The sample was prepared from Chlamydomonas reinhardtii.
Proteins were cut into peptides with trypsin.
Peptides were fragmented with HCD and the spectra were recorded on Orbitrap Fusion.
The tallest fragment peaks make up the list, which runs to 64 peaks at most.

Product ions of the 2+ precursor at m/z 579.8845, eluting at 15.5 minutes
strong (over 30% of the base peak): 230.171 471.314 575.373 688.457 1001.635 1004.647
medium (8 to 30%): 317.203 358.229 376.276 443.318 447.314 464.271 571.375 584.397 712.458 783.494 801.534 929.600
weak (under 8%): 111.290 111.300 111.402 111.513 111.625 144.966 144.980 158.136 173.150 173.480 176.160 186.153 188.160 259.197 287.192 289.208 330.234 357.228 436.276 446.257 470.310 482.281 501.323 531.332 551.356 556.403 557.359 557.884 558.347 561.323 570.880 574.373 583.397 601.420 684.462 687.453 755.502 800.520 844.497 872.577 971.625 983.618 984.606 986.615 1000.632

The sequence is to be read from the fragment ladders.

At charge 2+, a precursor m/z of 579.8845 gives a neutral mass of 1157.754 Da.

y series, C-terminal residue first, counted from water plus a proton (19.018):
y1 376.276: +357.258 = K(+229.16)
y2 447.314: +71.038 = A
y3 575.373: +128.059 = Q
y4 688.457: +113.084 = L/I
y5 801.534: +113.077 = L/I
y6 872.577: +71.043 = A
From the last y ion to the whole peptide (MH+): 286.18 = G with the terminal +229.16

We read the b series from the N-terminus, starting from a proton (1.007):
b1 287.192: +286.185 = G with the terminal +229.16
b2 358.229: +71.037 = A
b3 471.314: +113.085 = L/I
b4 584.397: +113.083 = L/I
b5 712.458: +128.061 = Q
b6 783.494: +71.036 = A
From the end of the b ladder to the whole peptide (MH+, less water): 357.26 = K(+229.16)

The peptide [TMT6plex]-GAIIQAK[TMT6plex] is the match, with a theoretical mass of 1157.754 Da. The masses do not tell L from I, so that choice is not read from the ladders.

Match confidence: near certain
Labelled peaks: 230.171 tag ion, 259.197 a1, 287.192 b1, 330.234 a2, 358.229 b2, 376.276 y1, 443.318 a3, 447.314 y2, 471.314 b3, 556.403 a4, 557.359 y3-H2O, 558.347 y3-NH3, 570.880 precursor-H2O(2+), 571.375 precursor-NH3(2+), 575.373 y3, 584.397 b4, 684.462 a5, 688.457 y4, 712.458 b5, 755.502 a6, 783.494 b6, 801.534 y5, 872.577 y6